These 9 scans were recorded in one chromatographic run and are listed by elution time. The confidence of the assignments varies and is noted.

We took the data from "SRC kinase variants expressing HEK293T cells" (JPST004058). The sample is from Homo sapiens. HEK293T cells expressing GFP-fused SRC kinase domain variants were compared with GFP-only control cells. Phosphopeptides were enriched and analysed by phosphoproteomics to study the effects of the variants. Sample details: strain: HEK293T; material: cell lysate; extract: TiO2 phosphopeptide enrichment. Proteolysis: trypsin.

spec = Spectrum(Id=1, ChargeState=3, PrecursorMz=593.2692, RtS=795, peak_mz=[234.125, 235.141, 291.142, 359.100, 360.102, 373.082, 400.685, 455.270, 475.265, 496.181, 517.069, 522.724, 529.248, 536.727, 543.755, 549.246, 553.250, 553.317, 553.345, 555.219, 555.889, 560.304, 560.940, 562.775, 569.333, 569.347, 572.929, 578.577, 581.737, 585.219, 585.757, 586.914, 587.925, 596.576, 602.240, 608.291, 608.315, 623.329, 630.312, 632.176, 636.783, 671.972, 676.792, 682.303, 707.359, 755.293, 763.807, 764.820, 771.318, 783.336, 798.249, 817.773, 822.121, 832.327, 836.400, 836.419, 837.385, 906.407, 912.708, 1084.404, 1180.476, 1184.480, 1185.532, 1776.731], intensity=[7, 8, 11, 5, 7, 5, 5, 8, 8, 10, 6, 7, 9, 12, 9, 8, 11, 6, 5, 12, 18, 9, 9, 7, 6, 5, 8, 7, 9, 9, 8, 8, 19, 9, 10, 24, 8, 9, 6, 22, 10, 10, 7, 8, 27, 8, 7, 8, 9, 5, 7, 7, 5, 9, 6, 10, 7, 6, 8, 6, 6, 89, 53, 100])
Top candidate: KKDPETY[+79.9663]EVDSGTTK
Match confidence: very likely, 90%
Peak labels: 707.359 y7 | 608.291 y6 | 581.737 y10-18^2+ | 585.757 b9^2+ | 235.141 b4^2+ | 836.400 y8 | 1180.476 y10

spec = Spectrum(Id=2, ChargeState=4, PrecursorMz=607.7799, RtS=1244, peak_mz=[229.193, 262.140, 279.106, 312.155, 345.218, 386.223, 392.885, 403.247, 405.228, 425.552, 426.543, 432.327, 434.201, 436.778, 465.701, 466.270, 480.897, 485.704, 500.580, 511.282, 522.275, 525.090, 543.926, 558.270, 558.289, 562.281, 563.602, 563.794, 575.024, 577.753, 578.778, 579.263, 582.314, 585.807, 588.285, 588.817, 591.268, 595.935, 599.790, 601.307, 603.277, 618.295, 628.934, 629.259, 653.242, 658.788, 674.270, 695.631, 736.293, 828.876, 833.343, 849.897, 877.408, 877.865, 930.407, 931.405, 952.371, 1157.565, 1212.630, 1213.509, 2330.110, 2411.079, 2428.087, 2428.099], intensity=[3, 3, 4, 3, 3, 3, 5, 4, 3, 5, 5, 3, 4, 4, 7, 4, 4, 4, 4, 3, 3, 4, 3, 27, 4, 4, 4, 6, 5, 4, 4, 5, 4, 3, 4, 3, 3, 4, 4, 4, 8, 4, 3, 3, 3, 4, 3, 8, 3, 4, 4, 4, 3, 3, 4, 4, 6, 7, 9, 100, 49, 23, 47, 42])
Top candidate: RVEHGS[+79.9663]GLTRTPSS[+79.9663]EEISPTK
Match confidence: long shot, 25%
Other contenders: RVEHGS[+79.9663]GLTRTPSSEEIS[+79.9663]PTK - long shot, 15%; RVEHGS[+79.9663]GLTRTPS[+79.9663]SEEISPTK - long shot, 10%; RVEHGSGLT[+79.9663]RTPSS[+79.9663]EEISPTK - long shot, 10%; anything else - toss-up, 40%
Peak labels, taking the likeliest candidate: 2428.087 p | 603.277 p-18^4+ | 1157.565 y11-98 | 577.753 y10^2+ | 485.704 y8^2+ | 562.281 b5-17 | 578.778 b10-17^2+ | 828.876 b15-98^2+ | 877.865 b15^2+ | 345.218 y3 | 522.275 b4 | 588.817 b11-98^2+

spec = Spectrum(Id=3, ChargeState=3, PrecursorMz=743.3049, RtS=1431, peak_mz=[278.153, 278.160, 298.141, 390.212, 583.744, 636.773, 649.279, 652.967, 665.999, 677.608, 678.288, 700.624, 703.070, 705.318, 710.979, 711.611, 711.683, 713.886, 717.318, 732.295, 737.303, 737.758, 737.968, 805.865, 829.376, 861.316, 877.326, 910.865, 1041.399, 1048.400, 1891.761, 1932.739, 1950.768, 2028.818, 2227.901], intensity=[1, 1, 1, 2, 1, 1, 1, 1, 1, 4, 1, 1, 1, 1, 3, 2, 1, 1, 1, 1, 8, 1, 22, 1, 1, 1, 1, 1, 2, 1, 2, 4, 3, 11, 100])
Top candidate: QAHAVC[+57.0215]QQEQHY[+79.9663]FNEMK
Match confidence: very likely, 90%
Peak labels: 2227.901 p | 2028.818 y15 | 737.303 p-18^3+ | 1932.739 b15-18 | 1950.768 b15 | 1041.399 b16^2+ | 1891.761 y14 | 278.153 y2 | 910.865 y13^2+ | 1048.400 y7 | 700.624 y16^3+

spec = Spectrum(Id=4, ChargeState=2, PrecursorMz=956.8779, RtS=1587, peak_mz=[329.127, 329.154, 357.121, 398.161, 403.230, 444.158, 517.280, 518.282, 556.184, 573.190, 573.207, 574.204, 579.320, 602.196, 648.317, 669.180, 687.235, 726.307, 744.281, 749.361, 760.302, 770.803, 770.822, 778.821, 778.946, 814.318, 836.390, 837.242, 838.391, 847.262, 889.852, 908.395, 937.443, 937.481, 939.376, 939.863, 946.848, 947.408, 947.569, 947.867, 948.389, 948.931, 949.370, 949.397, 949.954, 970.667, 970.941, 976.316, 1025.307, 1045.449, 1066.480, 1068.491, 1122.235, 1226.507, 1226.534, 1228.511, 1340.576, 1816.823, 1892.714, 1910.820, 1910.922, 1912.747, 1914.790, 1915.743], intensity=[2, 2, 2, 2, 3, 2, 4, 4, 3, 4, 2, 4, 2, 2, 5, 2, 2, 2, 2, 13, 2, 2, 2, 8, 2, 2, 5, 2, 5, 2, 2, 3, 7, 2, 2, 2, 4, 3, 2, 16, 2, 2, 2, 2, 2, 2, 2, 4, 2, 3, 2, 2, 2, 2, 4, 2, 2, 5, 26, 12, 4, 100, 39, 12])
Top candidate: Y[+79.9663]ISENC[+57.0215]ETSTMNIDR
Match confidence: near certain, 99%
Peak labels: 1912.747 p | 947.867 p-18^2+ | 749.361 y6 | 778.821 y13^2+ | 937.443 y8 | 836.390 y7 | 648.317 y5 | 976.316 b7 | 517.280 y4 | 573.190 b4 | 403.230 y3 | 687.235 b5 | 1340.576 y11 | 847.262 b6 | 1066.480 y9 | 1226.507 y10 | 357.121 b2 | 726.307 y12-18^2+ | 329.127 a2 | 444.158 b3

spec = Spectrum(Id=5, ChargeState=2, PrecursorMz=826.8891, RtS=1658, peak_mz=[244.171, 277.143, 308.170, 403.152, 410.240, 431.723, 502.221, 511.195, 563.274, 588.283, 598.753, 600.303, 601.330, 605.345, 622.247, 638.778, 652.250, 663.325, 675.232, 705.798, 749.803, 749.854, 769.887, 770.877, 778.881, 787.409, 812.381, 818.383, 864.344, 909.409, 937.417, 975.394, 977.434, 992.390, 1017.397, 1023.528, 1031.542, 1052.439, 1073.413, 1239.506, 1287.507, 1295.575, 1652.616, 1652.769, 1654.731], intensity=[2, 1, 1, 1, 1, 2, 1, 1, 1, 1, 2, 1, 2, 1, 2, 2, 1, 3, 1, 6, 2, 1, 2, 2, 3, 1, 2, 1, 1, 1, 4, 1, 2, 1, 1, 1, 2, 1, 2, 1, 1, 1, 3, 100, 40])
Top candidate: HGLTY[+79.9663]ATIDGSVNPK
Match confidence: very likely, 90%
Peak labels: 1652.769 p | 937.417 b8 | 598.753 b11^2+ | 601.330 y6 | 749.854 y14-17^2+ | 308.170 b3 | 818.383 p-17^2+ | 1052.439 b9 | 1295.575 b12 | 652.250 b5

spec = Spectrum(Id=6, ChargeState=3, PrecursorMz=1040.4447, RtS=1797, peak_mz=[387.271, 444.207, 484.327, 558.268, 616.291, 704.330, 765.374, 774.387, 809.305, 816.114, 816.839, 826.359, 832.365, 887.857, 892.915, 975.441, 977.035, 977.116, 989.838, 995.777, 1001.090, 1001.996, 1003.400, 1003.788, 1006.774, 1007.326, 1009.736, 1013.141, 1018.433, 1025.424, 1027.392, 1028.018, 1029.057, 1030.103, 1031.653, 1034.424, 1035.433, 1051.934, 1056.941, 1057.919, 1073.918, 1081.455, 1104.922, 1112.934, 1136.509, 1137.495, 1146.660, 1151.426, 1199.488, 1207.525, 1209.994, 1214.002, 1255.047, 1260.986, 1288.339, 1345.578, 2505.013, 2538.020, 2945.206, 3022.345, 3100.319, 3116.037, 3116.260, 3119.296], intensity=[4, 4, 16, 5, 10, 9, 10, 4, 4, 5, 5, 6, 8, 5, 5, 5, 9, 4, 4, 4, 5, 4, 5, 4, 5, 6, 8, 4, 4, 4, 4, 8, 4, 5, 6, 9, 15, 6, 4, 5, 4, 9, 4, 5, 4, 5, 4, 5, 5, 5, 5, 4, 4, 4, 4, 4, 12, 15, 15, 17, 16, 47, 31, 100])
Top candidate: TQGESISEQGSTDNESC[+57.0215]TNSELNS[+79.9663]PLVR
Match confidence: very likely, 85%
Other contenders: anything else - long shot, 15%
Peak labels: 3119.296 p | 484.327 y4 | 2538.020 b24-98 | 2945.206 b27 | 616.291 b6 | 765.374 y6 | 1034.424 p-18^3+ | 832.365 b8 | 1051.934 y18^2+ | 387.271 y3

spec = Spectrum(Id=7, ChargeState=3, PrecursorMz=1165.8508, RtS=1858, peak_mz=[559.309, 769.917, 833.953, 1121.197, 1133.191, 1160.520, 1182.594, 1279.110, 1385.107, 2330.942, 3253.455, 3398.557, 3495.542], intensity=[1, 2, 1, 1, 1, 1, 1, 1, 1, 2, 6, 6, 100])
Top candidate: DQPDGSSLS[+79.9663]PAQS[+79.9663]PSQSQPPAASSLREPGLESK
Match confidence: long shot, 15%
Other contenders: DQPDGSSLS[+79.9663]PAQSPSQS[+79.9663]QPPAASSLREPGLESK - long shot, 5%; DQPDGSSLSPAQS[+79.9663]PSQS[+79.9663]QPPAASSLREPGLESK - long shot, 5%; anything else - likely, 75%
Peak labels, taking the likeliest candidate: 3495.542 p | 769.917 y15^2+ | 1133.191 p-98^3+ | 833.953 y16^2+

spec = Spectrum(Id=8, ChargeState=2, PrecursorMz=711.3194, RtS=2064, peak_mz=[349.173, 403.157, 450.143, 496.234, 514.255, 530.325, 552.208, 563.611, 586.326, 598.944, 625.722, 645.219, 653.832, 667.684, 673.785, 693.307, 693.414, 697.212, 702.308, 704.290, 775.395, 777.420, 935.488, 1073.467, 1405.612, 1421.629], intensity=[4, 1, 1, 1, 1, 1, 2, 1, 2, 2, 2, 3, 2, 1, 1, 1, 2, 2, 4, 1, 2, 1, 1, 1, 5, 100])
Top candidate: RNY[+79.9663]MPLAFSDK
Match confidence: very likely, 90%
Peak labels: 1421.629 p | 349.173 y3 | 702.308 p-18^2+ | 645.219 b4 | 777.420 y7 | 1073.467 b8 | 496.234 y4

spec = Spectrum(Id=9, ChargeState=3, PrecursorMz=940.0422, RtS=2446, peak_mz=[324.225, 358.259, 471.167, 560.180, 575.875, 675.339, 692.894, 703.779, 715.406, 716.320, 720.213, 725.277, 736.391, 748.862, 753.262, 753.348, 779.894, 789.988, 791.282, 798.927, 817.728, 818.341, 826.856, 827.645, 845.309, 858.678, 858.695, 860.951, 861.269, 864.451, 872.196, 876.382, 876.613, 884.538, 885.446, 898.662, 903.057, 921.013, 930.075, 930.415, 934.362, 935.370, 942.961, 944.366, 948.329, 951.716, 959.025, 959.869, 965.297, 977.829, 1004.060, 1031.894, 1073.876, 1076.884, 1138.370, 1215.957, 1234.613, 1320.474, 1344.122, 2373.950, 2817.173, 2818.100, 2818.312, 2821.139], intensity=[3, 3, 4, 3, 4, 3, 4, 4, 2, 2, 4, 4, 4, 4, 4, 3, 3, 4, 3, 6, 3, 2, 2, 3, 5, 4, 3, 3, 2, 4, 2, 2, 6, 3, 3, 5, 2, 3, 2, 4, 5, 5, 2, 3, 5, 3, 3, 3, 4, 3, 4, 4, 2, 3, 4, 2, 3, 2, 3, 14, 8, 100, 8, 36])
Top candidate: DEAEDY[+79.9663]Y[+79.9663]DVITHPMDFQTVQNK
Match confidence: toss-up, 55%
Other contenders: anything else - toss-up, 45%
Peak labels: 2818.100 p | 2373.950 y18 | 934.362 p-17^3+ | 858.678 y20^3+ | 864.451 y7 | 779.894 y13^2+ | 560.180 b5 | 977.829 b15^2+